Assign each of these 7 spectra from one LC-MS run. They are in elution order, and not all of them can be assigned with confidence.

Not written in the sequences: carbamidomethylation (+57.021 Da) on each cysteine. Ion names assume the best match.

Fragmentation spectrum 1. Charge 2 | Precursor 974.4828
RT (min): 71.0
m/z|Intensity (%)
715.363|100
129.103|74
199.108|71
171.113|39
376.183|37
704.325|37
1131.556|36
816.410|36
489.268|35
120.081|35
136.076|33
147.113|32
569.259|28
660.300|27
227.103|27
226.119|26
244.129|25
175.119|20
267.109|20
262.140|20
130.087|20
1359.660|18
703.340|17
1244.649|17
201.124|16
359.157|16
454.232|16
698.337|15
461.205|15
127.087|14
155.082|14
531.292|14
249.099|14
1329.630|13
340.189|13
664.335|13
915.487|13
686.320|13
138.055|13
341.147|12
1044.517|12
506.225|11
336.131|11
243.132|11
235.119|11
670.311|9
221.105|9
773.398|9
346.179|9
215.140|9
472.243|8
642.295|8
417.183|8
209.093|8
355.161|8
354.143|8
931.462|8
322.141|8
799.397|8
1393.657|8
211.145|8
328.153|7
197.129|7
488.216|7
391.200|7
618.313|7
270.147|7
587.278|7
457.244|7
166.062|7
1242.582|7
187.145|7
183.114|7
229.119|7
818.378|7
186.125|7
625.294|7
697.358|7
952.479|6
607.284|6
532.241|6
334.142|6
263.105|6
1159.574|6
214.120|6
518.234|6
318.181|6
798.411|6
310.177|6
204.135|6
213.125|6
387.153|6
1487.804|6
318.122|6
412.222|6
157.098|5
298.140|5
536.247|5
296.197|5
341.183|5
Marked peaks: 147.113 y1 +K, 262.140 y2 +D, 376.183 y3 +N, 489.268 y4 +L, 618.313 y5 +E, 715.363 y6 +P, 816.410 y7 +T, 915.487 y8 +V, 1044.517 y9 +E, 1131.556 y10 +S, 1244.649 y11 +I, 1359.660 y12 +D, 199.108 b2 +(+26.02)-TA, 346.179 b3 +F, 461.205 b4 +D, 704.325 b6 +KD, 129.103 y1-H2O, 130.087 y1-NH3, 244.129 y2-H2O, 359.157 y3-NH3, 472.243 y4-NH3, 697.358 y6-H2O, 698.337 y6-NH3, 798.411 y7-H2O, 686.320 b6-H2O, 799.397 b7-H2O, 171.113 a2, 318.181 a3, 183.114 internal IS-H2O, 201.124 internal IS, 209.093 internal PE-H2O, 215.140 internal EL-CO, 227.103 internal PE, 229.119 internal DI, 243.132 internal EL, 263.105 internal FD, 328.153 internal TPE, 334.142 internal AFD, 340.189 internal PEL, 391.200 internal FDK, 454.232 internal PELN, 506.225 internal FDKD, 569.259 internal PELND, 120.081 imm(F)
Peptide call: (+26.02)-TAFDKDISEVTPELNDK
Confidence: 90%
Alternative assignments: none

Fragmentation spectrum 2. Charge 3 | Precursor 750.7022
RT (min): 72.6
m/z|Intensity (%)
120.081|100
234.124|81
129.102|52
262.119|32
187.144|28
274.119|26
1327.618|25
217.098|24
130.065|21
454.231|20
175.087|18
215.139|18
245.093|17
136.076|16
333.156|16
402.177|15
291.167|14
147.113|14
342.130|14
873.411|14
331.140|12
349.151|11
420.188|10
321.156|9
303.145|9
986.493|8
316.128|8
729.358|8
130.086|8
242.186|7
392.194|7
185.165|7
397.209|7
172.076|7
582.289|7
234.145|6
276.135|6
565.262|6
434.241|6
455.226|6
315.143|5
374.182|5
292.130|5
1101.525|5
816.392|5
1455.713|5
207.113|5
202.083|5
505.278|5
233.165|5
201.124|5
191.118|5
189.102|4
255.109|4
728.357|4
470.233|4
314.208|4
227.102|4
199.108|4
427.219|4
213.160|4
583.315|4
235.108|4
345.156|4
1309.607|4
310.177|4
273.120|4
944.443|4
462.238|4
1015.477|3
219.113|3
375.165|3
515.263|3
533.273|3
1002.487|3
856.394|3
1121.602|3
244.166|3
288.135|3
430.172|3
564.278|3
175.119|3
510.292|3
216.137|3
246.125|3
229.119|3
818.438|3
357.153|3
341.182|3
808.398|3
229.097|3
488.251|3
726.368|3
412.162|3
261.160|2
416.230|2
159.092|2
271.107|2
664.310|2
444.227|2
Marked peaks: 147.113 y1 +K, 234.145 y2 +S, 291.167 y3 +G, 454.231 y4 +Y, 582.289 y5 +Q, 729.358 y6 +F, 816.392 y7 +S, 873.411 y8 +G, 986.493 y9 +I, 1101.525 y10 +D, 1327.618 y12 +PE, 664.310 y12++, 1455.713 y13 +K, 728.357 y13++, 262.119 b2 +NF, 333.156 b3 +A, 129.102 y1-H2O, 130.086 y1-NH3, 216.137 y2-H2O, 564.278 y5-H2O, 565.262 y5-NH3, 1309.607 y12-H2O, 245.093 b2-NH3, 315.143 b3-H2O, 316.128 b3-NH3, 430.172 b5-NH3, 234.124 a2, 191.118 internal FA-CO, 199.108 internal PE-CO, 201.124 internal DI-CO, 202.083 internal GGS, 207.113 internal SF-CO, 217.098 internal SF-H2O, 219.113 internal FA, 227.102 internal PE, 229.119 internal DI, 233.165 internal FI-CO, 235.108 internal SF, 242.186 internal IK, 261.160 internal FI, 273.120 internal AGGS, 276.135 internal FQ, 292.130 internal QY, 342.130 internal PED, 349.151 internal QYG, 420.188 internal GSFQ, 120.081 imm(F), 136.076 imm(Y)
Peptide call: NFAGGSFIKPEDIGSFQYGSK at M+1
Confidence: 99%
Alternative assignments: none

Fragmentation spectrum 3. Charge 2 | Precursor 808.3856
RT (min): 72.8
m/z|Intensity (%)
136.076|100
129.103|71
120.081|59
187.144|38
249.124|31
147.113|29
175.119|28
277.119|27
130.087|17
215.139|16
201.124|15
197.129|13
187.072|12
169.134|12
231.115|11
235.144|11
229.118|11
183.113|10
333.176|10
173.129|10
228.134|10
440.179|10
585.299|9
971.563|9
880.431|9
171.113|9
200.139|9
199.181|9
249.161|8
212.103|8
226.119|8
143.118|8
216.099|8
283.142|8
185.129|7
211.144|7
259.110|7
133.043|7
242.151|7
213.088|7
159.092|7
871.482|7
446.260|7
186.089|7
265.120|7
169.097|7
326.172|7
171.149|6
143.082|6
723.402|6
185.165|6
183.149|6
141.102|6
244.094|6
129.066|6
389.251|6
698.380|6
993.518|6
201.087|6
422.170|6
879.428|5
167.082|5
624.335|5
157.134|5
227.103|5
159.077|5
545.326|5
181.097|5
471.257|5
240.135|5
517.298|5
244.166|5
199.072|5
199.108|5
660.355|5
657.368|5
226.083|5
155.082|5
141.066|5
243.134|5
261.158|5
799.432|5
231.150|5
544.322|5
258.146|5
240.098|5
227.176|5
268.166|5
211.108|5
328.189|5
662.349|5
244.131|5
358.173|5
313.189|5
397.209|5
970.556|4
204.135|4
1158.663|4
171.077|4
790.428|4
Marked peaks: 147.113 y1 +K, 204.135 y2 +G, 261.158 y3 +G, 358.173 y4 +N(-17.03), 471.257 y5 +I, 585.299 y6 +N, 698.380 y7 +I, 799.432 y8 +T, 187.072 b2 +AD, 129.103 y1-H2O, 130.087 y1-NH3, 244.131 y3-NH3, 159.077 a2
Peptide call: ADEGMEALTININ(-17.03)GGK
Confidence: 35%
Alternative assignments: other (65%)

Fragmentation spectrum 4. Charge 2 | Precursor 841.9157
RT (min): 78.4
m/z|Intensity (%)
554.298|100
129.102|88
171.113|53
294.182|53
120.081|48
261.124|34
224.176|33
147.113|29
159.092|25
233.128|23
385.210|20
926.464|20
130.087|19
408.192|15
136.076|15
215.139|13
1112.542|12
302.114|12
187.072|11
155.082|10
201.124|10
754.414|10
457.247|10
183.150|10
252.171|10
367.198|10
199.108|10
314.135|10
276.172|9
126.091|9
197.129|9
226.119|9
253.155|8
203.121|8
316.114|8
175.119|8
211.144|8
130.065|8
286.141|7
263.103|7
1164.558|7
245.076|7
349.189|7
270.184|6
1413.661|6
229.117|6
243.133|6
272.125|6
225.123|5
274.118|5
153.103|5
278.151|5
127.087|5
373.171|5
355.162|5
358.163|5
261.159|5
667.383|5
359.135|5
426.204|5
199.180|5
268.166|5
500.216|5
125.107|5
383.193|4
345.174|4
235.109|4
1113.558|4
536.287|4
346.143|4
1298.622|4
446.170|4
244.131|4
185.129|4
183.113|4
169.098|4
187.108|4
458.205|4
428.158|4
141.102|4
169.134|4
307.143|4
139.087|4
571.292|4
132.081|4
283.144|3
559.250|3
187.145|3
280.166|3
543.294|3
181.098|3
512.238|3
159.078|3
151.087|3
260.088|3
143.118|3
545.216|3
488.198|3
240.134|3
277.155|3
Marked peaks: 147.113 y1 +K, 294.182 y2 +F, 457.247 y3 +Y, 554.298 y4 +P, 667.383 y5 +L, 754.414 y6 +S, 926.464 y8 +GD, 1112.542 y9 +W, 1298.622 y10 +W, 1413.661 y11 +D, 270.184 b2 +(+42.01)-VK, 385.210 b3 +D, 571.292 b4 +W, 129.102 y1-H2O, 130.087 y1-NH3, 276.172 y2-H2O, 277.155 y2-NH3, 536.287 y4-H2O, 252.171 b2-H2O, 253.155 b2-NH3, 367.198 b3-H2O, 500.216 b8-NH3++, 543.294 a4, 260.088 internal GDS, 359.135 internal WGD, 373.171 internal GDSL, 408.192 internal PYF, 446.170 internal WGDS, 488.198 internal DWW, 545.216 internal DWWG, 120.081 imm(F), 136.076 imm(Y), 159.092 imm(W)
Peptide call: (+42.01)-VKDWWGDSLPYFK
Confidence: 90%
Alternative assignments: none

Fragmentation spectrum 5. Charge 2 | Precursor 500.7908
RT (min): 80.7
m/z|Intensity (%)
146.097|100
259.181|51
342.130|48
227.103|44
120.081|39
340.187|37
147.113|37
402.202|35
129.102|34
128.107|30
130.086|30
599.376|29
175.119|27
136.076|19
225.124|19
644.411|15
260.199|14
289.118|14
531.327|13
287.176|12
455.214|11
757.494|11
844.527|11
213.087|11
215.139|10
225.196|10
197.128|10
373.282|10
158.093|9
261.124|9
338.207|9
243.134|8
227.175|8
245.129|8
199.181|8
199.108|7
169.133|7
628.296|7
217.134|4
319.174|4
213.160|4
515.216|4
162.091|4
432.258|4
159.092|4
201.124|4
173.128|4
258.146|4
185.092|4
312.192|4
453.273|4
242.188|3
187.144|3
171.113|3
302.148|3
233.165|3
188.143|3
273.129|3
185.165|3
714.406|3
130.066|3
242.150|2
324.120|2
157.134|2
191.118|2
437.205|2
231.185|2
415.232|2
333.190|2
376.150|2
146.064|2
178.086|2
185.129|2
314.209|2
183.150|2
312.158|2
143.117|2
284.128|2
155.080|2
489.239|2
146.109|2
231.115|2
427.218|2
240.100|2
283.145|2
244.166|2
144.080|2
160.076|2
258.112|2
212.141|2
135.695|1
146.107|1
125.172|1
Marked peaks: 147.113 y1 +K, 260.199 y2 +I, 373.282 y3 +I, 599.376 y5 +PE, 714.406 y6 +D, 287.176 b2 +(+26.02)-IF, 402.202 b3 +D, 628.296 b5 +PE, 129.102 y1-H2O, 130.086 y1-NH3, 242.188 y2-H2O, 259.181 a2, 324.120 internal DPE-H2O, 340.187 internal PEI, 342.130 internal DPE, 453.273 internal PEII, 455.214 internal DPEI, 120.081 imm(F)
Peptide call: (+26.02)-IFDPEIIK
Confidence: 90%
Alternative assignments: none

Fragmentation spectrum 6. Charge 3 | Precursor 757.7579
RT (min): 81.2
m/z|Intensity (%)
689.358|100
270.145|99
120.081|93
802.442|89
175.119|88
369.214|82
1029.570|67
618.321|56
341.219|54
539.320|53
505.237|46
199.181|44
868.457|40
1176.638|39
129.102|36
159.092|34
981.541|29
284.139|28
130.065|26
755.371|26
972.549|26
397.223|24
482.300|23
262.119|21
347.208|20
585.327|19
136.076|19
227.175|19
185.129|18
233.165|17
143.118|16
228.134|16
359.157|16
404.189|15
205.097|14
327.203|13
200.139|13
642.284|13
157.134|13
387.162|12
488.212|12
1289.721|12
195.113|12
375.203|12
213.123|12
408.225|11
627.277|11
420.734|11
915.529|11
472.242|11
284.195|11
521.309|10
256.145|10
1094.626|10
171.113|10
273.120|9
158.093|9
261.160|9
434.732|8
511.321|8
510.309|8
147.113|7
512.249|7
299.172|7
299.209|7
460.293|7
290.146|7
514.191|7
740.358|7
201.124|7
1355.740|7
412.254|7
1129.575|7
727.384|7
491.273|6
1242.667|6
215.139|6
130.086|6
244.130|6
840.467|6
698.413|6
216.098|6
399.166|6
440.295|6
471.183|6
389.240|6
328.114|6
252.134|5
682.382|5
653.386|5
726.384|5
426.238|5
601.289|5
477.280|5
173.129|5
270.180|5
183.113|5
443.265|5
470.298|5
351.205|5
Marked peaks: 175.119 y1 +R, 290.146 y2 +D, 404.189 y3 +N, 505.237 y4 +T, 618.321 y5 +I, 689.358 y6 +A, 802.442 y7 +I, 915.529 y8 +I, 972.549 y9 +G, 1029.570 y10 +G, 1176.638 y11 +F, 1289.721 y12 +L, 227.175 b2 +II, 470.298 b4 +KD, 585.327 b5 +D, 682.382 b6 +P, 868.457 b7 +W, 434.732 b7++, 981.541 b8 +L, 491.273 b8++, 1094.626 b9 +L, 1355.740 b12 +FGG, 158.093 y1-NH3, 273.120 y2-NH3, 387.162 y3-NH3, 488.212 y4-NH3, 601.289 y5-NH3, 199.181 a2, 840.467 a7, 143.118 internal GI-CO, 157.134 internal IA-CO, 171.113 internal GI, 185.129 internal IA, 205.097 internal FG, 215.139 internal IT, 216.098 internal TN, 228.134 internal GGI, 233.165 internal LF-CO, 244.130 internal KD, 256.145 internal PW-CO, 261.160 internal LF, 262.119 internal FGG, 284.139 internal PW, 284.195 internal GII, 328.114 internal DDP, 341.219 internal GGII, 359.157 internal KDD, 375.203 internal LFGG, 397.223 internal PWL, 399.166 internal DPW, 472.242 internal IKDD, 510.309 internal PWLL, 512.249 internal DPWL, 514.191 internal DDPW, 120.081 imm(F), 159.092 imm(W)
Peptide call: IIKDDPWLLFGGIIAITNDR at M+1
Confidence: 99%
Alternative assignments: none

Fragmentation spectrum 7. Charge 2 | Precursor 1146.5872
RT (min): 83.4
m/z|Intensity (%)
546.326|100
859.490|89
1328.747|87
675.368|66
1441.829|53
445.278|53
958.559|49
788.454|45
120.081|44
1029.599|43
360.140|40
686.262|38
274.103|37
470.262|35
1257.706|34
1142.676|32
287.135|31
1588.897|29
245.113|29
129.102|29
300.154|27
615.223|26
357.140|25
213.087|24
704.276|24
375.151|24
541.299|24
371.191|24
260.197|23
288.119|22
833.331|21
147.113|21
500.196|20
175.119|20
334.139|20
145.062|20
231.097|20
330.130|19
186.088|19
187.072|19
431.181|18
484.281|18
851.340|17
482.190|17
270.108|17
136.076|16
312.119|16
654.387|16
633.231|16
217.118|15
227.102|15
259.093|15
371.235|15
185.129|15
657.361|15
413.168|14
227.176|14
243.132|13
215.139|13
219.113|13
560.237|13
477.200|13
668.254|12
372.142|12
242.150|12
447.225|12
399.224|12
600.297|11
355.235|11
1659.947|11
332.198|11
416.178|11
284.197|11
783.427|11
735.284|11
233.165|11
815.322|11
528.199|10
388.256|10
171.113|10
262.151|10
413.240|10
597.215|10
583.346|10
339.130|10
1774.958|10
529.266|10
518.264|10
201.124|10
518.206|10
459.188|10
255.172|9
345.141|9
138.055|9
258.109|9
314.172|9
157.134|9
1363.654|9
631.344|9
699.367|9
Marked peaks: 147.113 y1 +K, 260.197 y2 +I, 388.256 y3 +Q, 445.278 y4 +G, 546.326 y5 +T, 675.368 y6 +E, 788.454 y7 +L, 859.490 y8 +A, 958.559 y9 +V, 1029.599 y10 +A, 1142.676 y11 +L, 1257.706 y12 +D, 1328.747 y13 +A, 1441.829 y14 +I, 1588.897 y15 +F, 1659.947 y16 +A, 1774.958 y17 +D, 145.062 b2 +SG, 274.103 b3 +E, 375.151 b4 +T, 518.206 b5 +E(+14.02), 633.231 b6 +D, 704.276 b7 +A, 851.340 b8 +F, 129.102 y1-H2O, 371.235 y3-NH3, 657.361 y6-H2O, 357.140 b4-H2O, 500.196 b5-H2O, 615.223 b6-H2O, 686.262 b7-H2O, 833.331 b8-H2O, 157.134 internal IA-CO, 171.113 internal AV, 185.129 internal IA, 186.088 internal GQ, 187.072 internal GE, 213.087 internal ET-H2O, 215.139 internal LE-CO, 217.118 internal TE(+14.02)-CO, 219.113 internal AF, 227.102 internal TE(+14.02)-H2O, 231.097 internal ET, 242.150 internal QI, 243.132 internal LE, 245.113 internal TE(+14.02), 259.093 internal E(+14.02)D, 270.108 internal GET-H2O, 284.197 internal LAV, 287.135 internal TGQ, 288.119 internal GET, 300.154 internal IAD, 312.119 internal E(+14.02)DA-H2O, 314.172 internal ALE, 330.130 internal E(+14.02)DA, 332.198 internal AFI, 334.139 internal DAF, 355.235 internal LAVA, 360.140 internal TE(+14.02)D, 371.191 internal ADLA, 399.224 internal DLAV, 413.240 internal IADL, 416.178 internal ETGQ, 431.181 internal GETE(+14.02), 447.225 internal DAFI, 477.200 internal E(+14.02)DAF, 120.081 imm(F)
Peptide call: SGETE(+14.02)DAFIADLAVALETGQIK
Confidence: 90%
Alternative assignments: none

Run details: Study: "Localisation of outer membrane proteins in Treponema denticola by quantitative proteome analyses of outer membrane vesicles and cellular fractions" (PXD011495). Origin (species): Treponema denticola ATCC 35405. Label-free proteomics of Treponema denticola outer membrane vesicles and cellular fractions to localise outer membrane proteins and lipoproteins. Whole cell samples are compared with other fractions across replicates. The digesting enzyme was trypsin. For these measurements the instrument was Q Exactive and fragmentation was done by HCD.